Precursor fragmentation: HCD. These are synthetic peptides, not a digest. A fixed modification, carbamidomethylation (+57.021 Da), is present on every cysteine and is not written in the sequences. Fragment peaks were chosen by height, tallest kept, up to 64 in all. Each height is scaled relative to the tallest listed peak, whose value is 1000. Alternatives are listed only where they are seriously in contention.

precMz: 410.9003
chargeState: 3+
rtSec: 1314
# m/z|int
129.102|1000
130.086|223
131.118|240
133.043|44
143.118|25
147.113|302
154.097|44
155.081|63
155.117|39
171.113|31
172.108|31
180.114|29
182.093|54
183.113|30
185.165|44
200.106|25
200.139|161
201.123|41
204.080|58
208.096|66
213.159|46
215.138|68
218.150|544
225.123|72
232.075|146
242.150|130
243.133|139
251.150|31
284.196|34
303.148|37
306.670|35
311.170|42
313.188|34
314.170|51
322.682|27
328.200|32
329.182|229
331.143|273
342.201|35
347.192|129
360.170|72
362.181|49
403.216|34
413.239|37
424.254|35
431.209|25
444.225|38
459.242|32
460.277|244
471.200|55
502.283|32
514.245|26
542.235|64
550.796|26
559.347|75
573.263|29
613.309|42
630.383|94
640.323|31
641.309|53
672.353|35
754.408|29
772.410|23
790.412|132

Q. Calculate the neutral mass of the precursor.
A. By the relation M = (m/z − 1.00728) × 3, M is 1229.679 Da.

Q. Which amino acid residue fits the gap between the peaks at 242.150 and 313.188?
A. The separation is 71.038, consistent with alanine (A) at residue mass 71.037.

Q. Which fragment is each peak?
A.
y1 +K: 147.113
y2 +A: 218.150
y3 +E: 347.192
y4 +L: 460.277
y5 +V: 559.347
y6 +A: 630.383
y7 +C: 790.412
b2 +LQ: 242.150
b3 +A: 313.188
b6 +KCA: 672.353
y1-H2O: 129.102
y1-NH3: 130.086
y2-H2O: 200.139
y2-NH3: 201.123
y3-H2O: 329.182
y7-H2O: 772.410
y10-NH3²⁺: 550.796
b2-NH3: 225.123
b4-NH3: 424.254
internal AVL: 284.196
internal LEA: 314.170
internal QAK: 328.200
internal CAV: 331.143
internal VLE: 342.201
internal AKC: 360.170
internal AVLE: 413.239
internal AKCA: 431.209
internal CAVL: 444.225
internal KCAV: 459.242
immonium C(cam): 133.043

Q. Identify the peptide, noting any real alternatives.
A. {"LQAKCAVLEAK": "high, 99%"}

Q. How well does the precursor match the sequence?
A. The computed m/z is 410.9007; the error is therefore -0.9 ppm.

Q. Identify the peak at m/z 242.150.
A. m/z 242.150 is labelled b2, which refers to the first 2 residues (LQ), charge 1+.

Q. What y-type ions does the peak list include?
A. y1, y2, y3, y4, y5, y6 and y7.

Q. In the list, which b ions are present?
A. b2, b3 and b6.